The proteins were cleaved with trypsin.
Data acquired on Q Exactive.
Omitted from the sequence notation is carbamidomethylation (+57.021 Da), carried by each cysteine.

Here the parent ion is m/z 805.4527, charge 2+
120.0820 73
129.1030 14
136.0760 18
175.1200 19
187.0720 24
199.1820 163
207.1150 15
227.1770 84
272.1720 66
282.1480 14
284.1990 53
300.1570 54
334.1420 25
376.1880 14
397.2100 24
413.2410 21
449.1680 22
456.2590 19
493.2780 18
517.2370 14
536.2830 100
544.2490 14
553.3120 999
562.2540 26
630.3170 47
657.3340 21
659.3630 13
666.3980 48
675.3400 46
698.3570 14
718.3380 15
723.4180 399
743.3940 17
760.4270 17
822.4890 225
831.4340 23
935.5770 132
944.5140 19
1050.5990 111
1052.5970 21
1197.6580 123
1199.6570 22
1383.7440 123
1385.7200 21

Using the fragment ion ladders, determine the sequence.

For precursor m/z 805.4527 and charge 2+: neutral mass 1608.891 Da.

The y ions, taken from the C-terminus, build up from water plus a proton (19.018):
y1 175.1200: +156.1022 = R
y2 272.1720: +97.0520 = P
y4 456.2590: +184.0870 = maybe P + S; order not shown
y5 553.3120: +97.0530 = P
y6 666.3980: +113.0860 = L/I
y7 723.4180: +57.0200 = G
y8 822.4890: +99.0710 = V
y9 935.5770: +113.0880 = L/I
y10 1050.5990: +115.0220 = D
y? 1383.7440: +333.1450 = maybe F + W; order not shown
Step from the final y ion to the whole peptide (MH+): 226.15 = a gap consistent with L/I + L/I

b series (read from the N-terminus; start 1.007, a proton):
b2 227.1770: +226.1697 = a gap consistent with L/I + L/I
b3 284.1990: +57.0220 = G
b4 413.2410: +129.0420 = E
b6 675.3400: +262.0990 = maybe D + F, or M + M; order not shown
b? 944.5140: +269.1740 = maybe L/I + R; order not shown

Given the precursor mass, the b ion at 413.2410 and the y ion at 1050.5990 break bonds that are 147.07 apart: F

Combined: [226.1697 Da]GEFDLVGLP[184.0870 Da]PR. These steps give only the mass of each gap. L = Leu or Ile.

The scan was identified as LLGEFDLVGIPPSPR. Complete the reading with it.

226.1697 Da is LL, whose residues add up to 226.168.
184.0870 Da is PS, whose residues add up to 184.085.
Total: 1608.888 Da calculated, 1608.891 Da from the precursor.

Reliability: 0.99
Identified fragments: [(175.1200, "y1 +R"), (272.1720, "y2 +P"), (456.2590, "y4 +PS"), (553.3120, "y5 +P"), (666.3980, "y6 +I"), (723.4180, "y7 +G"), (822.4890, "y8 +V"), (935.5770, "y9 +L"), (1050.5990, "y10 +D"), (1383.7440, "y13 +GEF"), (227.1770, "b2 +LL"), (284.1990, "b3 +G"), (413.2410, "b4 +E"), (675.3400, "b6 +FD"), (944.5140, "b9 +LVG"), (536.2830, "y5-NH3"), (657.3340, "b6-H2O"), (199.1820, "a2"), (187.0720, "internal-GE"), (282.1480, "internal-PPS"), (300.1570, "internal-LGE"), (334.1420, "internal-GEF"), (376.1880, "internal-FDL"), (449.1680, "internal-GEFD"), (120.0820, "imm F")]